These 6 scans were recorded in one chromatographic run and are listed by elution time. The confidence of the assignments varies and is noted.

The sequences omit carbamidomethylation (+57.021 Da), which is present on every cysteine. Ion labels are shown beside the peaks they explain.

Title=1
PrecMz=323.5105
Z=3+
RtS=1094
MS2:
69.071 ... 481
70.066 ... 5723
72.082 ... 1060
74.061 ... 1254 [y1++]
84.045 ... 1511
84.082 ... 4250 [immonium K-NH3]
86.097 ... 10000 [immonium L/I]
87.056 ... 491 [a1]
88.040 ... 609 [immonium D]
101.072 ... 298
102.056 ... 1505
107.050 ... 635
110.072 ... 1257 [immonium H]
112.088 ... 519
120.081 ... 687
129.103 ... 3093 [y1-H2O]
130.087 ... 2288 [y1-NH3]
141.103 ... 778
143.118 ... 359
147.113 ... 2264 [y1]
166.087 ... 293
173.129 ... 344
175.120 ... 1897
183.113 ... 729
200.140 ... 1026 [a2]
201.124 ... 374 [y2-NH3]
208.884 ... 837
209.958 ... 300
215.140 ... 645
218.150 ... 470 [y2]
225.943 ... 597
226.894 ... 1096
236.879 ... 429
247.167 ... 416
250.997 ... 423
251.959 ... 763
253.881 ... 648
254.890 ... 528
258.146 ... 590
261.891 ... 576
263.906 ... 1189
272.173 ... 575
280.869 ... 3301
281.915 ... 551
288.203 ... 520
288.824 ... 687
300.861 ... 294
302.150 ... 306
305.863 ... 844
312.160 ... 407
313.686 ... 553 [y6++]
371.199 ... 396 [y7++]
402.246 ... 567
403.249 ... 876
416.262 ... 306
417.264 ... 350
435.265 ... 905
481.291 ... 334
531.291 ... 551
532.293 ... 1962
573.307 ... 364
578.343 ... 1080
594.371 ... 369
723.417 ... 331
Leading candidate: NIDGTHIAK (possible)

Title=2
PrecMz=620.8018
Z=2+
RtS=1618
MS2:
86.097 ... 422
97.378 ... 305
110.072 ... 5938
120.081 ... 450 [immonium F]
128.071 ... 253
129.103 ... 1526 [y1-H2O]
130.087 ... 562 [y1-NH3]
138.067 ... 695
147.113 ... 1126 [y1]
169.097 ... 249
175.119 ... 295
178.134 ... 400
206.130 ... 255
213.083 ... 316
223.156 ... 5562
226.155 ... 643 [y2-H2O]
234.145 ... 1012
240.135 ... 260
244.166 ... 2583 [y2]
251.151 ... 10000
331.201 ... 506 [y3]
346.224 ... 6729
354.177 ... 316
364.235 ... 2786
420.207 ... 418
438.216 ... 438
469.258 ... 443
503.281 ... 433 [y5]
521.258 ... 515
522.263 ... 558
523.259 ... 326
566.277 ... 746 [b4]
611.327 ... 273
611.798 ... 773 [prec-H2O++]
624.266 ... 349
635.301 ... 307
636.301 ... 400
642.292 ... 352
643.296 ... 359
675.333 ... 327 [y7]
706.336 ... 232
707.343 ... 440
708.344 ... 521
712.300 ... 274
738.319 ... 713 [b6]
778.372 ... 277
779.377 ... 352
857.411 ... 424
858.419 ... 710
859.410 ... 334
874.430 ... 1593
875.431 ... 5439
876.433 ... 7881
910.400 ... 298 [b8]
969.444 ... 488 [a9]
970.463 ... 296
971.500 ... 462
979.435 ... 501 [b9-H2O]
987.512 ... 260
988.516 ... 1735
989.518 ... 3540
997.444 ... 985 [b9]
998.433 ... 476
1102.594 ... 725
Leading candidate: FFRN(deam)GDTASPK (likely)

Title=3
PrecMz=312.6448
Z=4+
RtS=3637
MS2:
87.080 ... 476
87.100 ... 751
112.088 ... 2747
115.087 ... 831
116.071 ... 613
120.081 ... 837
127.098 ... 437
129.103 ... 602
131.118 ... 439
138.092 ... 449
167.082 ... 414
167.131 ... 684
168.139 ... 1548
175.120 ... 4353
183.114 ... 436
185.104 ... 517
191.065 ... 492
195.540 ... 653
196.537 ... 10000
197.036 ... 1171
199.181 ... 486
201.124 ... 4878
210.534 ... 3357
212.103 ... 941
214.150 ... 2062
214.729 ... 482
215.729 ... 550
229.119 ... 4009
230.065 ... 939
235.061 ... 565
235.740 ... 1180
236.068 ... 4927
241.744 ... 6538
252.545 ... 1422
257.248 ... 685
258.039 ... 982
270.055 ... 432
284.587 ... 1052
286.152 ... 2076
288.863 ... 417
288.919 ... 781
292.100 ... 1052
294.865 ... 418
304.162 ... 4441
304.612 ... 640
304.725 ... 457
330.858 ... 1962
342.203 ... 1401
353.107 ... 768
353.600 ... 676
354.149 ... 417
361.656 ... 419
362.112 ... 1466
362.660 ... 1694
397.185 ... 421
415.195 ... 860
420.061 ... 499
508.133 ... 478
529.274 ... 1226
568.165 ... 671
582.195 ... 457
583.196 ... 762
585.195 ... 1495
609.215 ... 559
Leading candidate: no confident match

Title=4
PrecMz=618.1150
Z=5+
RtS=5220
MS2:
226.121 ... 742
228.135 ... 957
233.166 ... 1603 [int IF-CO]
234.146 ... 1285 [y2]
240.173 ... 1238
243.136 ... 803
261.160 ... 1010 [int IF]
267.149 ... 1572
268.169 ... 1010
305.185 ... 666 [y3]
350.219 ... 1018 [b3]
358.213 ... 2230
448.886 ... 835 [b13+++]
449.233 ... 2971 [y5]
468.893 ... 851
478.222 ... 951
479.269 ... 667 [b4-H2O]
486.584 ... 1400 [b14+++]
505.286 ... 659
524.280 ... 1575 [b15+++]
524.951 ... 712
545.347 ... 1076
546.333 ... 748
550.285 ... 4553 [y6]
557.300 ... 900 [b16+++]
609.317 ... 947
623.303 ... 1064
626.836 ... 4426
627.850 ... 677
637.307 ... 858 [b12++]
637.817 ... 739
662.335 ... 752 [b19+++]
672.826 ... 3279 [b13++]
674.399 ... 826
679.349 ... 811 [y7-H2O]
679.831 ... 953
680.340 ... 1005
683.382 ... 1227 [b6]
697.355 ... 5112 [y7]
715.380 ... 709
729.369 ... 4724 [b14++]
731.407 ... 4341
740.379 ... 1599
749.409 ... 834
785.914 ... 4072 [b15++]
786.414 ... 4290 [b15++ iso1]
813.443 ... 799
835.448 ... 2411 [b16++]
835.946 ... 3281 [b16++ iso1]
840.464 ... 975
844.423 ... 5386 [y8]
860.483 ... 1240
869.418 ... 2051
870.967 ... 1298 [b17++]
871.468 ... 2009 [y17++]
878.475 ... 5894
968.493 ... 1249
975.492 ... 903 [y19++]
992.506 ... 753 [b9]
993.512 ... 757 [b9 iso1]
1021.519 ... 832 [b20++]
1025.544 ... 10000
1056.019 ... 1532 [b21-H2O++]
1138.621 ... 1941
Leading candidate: IVHFSVGHDGSHALLVAEDGSIFFTGSASK at M+1 (confident)
Elemental formula: C139H209N37O43

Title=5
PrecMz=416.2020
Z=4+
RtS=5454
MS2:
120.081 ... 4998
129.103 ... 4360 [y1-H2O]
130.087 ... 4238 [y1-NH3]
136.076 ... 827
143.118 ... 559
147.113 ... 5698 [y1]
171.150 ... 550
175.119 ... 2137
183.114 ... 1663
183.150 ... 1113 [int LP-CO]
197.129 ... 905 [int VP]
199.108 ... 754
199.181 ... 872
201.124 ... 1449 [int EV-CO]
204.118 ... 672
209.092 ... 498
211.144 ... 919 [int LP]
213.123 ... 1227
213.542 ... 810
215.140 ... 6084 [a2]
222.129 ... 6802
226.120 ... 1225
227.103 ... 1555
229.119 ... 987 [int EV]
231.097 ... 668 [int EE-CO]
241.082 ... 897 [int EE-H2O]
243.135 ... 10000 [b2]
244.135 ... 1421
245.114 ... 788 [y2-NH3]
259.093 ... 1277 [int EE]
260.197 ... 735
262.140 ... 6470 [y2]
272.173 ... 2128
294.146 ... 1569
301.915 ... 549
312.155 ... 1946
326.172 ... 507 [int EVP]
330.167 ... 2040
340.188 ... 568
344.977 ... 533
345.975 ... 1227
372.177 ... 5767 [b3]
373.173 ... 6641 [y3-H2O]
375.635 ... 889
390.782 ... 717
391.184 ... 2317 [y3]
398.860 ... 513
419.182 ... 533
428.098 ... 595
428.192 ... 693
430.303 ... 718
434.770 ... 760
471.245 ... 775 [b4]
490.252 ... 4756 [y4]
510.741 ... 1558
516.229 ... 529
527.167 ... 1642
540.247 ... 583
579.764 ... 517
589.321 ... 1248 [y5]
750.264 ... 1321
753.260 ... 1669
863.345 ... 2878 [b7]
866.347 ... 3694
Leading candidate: IEEVPELPLVVEDK with an iron(III) ion in place of three protons (+52.911 Da) (unlocalised) (probable)

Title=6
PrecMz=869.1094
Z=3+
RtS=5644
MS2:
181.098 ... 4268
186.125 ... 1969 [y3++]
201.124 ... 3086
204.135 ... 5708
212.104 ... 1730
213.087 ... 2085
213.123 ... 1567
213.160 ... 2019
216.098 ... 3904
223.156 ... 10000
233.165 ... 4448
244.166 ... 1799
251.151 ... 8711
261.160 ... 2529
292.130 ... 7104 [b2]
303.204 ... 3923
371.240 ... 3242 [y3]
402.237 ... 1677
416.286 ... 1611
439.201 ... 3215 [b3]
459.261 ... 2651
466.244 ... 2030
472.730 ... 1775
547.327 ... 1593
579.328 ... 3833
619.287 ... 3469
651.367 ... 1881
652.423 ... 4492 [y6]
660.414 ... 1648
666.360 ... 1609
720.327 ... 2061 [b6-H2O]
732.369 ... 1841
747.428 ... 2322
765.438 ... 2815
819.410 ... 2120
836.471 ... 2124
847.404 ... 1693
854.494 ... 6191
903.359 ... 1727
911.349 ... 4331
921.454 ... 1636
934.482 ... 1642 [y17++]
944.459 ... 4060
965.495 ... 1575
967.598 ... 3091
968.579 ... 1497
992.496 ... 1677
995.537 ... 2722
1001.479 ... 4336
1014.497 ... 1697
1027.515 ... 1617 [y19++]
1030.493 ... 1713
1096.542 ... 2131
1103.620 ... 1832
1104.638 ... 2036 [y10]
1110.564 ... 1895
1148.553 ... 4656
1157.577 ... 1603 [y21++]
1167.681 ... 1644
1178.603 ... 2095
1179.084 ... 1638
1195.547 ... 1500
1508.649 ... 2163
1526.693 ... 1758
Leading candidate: YQFLADSDTSLM(ox)LSLN(deam)HPLAPVR (unlikely); alternatively YQFLADSDTSLM(ox)LSLNHPLAPVR at M+1 (unlikely)
The 1 Da shift has two readings: isotope or deamidation.

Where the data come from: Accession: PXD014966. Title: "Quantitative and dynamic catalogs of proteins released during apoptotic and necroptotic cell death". The sample derives from Homo sapiens. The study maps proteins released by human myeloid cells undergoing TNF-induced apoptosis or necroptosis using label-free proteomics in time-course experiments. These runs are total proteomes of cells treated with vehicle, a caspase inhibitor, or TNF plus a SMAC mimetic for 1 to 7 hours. Urea denaturation and sonication, DTT reduction, iodoacetamide alkylation, LysC/trypsin overnight digestion, C18 StageTip cleanup; label-free LC-MS/MS on Orbitrap instruments. Sample details: time: 7 h; method: label-free. Cleavage enzyme: trypsin. Fragmentation was done with HCD.